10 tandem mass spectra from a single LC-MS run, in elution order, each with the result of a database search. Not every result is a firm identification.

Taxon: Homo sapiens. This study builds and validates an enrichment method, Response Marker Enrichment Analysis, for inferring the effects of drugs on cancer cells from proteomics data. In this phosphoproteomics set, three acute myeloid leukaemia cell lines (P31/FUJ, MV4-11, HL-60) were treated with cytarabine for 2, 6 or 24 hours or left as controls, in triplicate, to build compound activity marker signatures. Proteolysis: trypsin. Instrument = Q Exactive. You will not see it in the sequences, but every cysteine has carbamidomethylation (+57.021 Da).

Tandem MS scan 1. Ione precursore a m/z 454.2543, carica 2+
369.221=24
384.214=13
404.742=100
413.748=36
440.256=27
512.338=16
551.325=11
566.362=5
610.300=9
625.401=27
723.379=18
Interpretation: ALLKAS[Phospho]PK
Chance of being right: 90%
Peak labels: 625.401: y6-98, 723.379: y6, 610.300: y5, 566.362: b6-98

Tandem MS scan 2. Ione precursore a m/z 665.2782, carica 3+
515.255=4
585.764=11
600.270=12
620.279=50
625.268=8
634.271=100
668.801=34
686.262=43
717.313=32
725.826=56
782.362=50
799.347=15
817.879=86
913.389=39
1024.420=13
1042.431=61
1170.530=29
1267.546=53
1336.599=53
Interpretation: unidentified

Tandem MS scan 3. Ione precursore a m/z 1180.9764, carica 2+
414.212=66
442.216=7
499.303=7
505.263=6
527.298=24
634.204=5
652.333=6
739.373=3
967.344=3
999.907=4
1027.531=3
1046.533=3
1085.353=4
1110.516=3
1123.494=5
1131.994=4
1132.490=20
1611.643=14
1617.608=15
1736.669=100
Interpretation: IYHLPDAES[Phospho]DEDEDFKEQT
Chance of being right: 90%
Peak labels: 1736.669: y15-98, 414.212: b3, 527.298: b4, 1611.643: b14-98, 499.303: a4, 652.333: y5, 505.263: y4, 1123.494: b10-98, 1131.994: precursor-98^2, 739.373: b6

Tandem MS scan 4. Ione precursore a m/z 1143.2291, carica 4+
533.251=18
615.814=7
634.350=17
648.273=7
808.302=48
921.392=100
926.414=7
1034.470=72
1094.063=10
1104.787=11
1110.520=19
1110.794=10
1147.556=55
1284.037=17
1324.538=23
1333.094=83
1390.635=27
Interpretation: KKGEEEVT[Phospho]AVDGYETDHQDYCEVCQQGGEIILCDTCPR as its M+1 isotope
Chance of being right: 15%
Other candidates: KKGEEEVTAVDGYET[Phospho]DHQDYCEVCQQGGEIILCDTCPR as its M+1 isotope [15%]; KKGEEEVTAVDGY[Phospho]ETDHQDYCEVCQQGGEIILCDTCPR as its M+1 isotope [15%]; KKGEEEVTAVDGYETDHQDY[Phospho]CEVCQQGGEIILCDTCPR as its M+1 isotope [10%]
These differ only in where the modification sits.
Peak labels (first sequence): 921.392: y7, 1034.470: y8, 1147.556: y9, 808.302: y6, 1390.635: y12, 533.251: y4, 648.273: y5

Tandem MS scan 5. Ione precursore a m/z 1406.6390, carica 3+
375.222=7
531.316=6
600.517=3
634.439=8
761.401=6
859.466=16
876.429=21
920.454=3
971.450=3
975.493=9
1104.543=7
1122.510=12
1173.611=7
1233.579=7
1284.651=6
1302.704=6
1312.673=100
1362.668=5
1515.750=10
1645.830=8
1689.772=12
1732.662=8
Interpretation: FKVQGEAVSNIQENTQTPTVQEES[Phospho]EEEEVDETGVEVK as its M+2 isotope
Chance of being right: 30%
Other candidates: FKVQGEAVSNIQENTQTPT[Phospho]VQEESEEEEVDETGVEVK as its M+2 isotope [20%]; FKVQGEAVSNIQENTQT[Phospho]PTVQEESEEEEVDETGVEVK as its M+2 isotope [20%]
These differ only in where the modification sits.
Peak labels (first sequence): 876.429: y8, 859.466: b8, 1122.510: y20-98^2, 975.493: y9, 1645.830: b15, 375.222: y3, 1104.543: y10, 1173.611: b11, 1233.579: y11, 1284.651: b12-17, 531.316: y5, 761.401: y7

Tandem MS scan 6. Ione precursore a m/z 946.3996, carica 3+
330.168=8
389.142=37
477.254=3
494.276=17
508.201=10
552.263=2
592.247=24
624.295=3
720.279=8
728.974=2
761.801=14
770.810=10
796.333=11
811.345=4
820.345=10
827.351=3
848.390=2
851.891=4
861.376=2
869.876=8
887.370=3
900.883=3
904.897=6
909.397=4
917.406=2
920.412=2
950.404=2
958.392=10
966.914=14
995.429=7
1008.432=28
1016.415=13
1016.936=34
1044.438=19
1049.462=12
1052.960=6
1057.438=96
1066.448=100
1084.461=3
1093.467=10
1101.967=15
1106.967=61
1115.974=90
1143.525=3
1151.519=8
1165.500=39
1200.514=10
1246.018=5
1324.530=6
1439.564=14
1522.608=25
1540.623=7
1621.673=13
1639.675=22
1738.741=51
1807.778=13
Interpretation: AKS[Phospho]PQPPVEEEDEHFDDTVVCLDT
Chance of being right: 90%
Peak labels: 1066.448: b18^2, 1057.438: b18-18^2, 1115.974: b19^2, 1106.967: b19-18^2, 1165.500: b20^2, 592.247: b5, 494.276: b5-98, 966.914: b17-98^2, 508.201: y4, 958.392: b16^2, 330.168: y3-18, 909.397: b16-98^2, 851.891: b15-98^2, 827.351: b14^2, 1143.525: b10, 900.883: b15^2

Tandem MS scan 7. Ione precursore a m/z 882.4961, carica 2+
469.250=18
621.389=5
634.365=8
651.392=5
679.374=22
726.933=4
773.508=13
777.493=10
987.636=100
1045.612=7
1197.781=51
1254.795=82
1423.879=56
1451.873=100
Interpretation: ALS[Phospho]SAGPIPIRPPIVPV
Chance of being right: 50%
Other candidates: ALSS[Phospho]AGPIPIRPPIVPV [35%]
These differ only in where the modification sits.
Peak labels (first sequence): 987.636: y9, 1451.873: b15-98, 1254.795: y12, 1197.781: y11, 679.374: b8-98, 777.493: y7, 1045.612: b11-98, 621.389: y6

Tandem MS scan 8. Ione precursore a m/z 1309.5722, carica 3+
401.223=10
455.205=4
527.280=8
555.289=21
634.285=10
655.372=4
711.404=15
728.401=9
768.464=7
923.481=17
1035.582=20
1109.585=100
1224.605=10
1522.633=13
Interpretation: LWTLSANDMEDDSMDLIDS[Phospho]DELLDPEDLKKPDPA
Chance of being right: 20%
Other candidates: LWTLS[Phospho]ANDMEDDSMDLIDSDELLDPEDLKKPDPA [15%]; LWTLSANDMEDDS[Phospho]MDLIDSDELLDPEDLKKPDPA [15%]; LWT[Phospho]LSANDMEDDSMDLIDSDELLDPEDLKKPDPA [5%]
These differ only in where the modification sits.
Peak labels (first sequence): 1109.585: y10, 555.289: y10^2, 711.404: int(PEDLKK), 401.223: b3, 1224.605: y11, 527.280: y5, 768.464: y7, 655.372: y6

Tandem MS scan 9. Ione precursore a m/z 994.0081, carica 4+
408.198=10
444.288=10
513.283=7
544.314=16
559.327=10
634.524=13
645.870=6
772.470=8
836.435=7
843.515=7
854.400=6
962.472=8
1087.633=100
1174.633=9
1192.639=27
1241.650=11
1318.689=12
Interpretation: YLMLPAPM[Oxidation]LGSAETPPPVPAPGS[Phospho]PVSGSSPFATQVGVIR as its M+1 isotope
Chance of being right: 20%
Other candidates: YLMLPAPM[Oxidation]LGSAETPPPVPAPGSPVSGSS[Phospho]PFATQVGVIR as its M+1 isotope [15%]; YLMLPAPM[Oxidation]LGSAET[Phospho]PPPVPAPGSPVSGSSPFATQVGVIR as its M+1 isotope [10%]; YLMLPAPM[Oxidation]LGSAETPPPVPAPGSPVS[Phospho]GSSPFATQVGVIR as its M+1 isotope [5%]
These differ only in where the modification sits.
Peak labels (first sequence): 1087.633: y10, 544.314: y10^2, 1318.689: y13, 408.198: b3, 559.327: int(PPPVPA), 444.288: y4, 772.470: y7, 843.515: y8

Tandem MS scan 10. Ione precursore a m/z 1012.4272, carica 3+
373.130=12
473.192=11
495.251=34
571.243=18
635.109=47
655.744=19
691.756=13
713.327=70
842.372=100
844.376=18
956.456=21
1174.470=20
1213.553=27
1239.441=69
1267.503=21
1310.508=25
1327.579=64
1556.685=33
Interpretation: ALGLQDS[Phospho]DDEDAAVDIDEQIESMFNSK
Chance of being right: 60%
Peak labels: 842.372: y7, 713.327: y6, 1239.441: b11, 1327.579: y11, 495.251: y4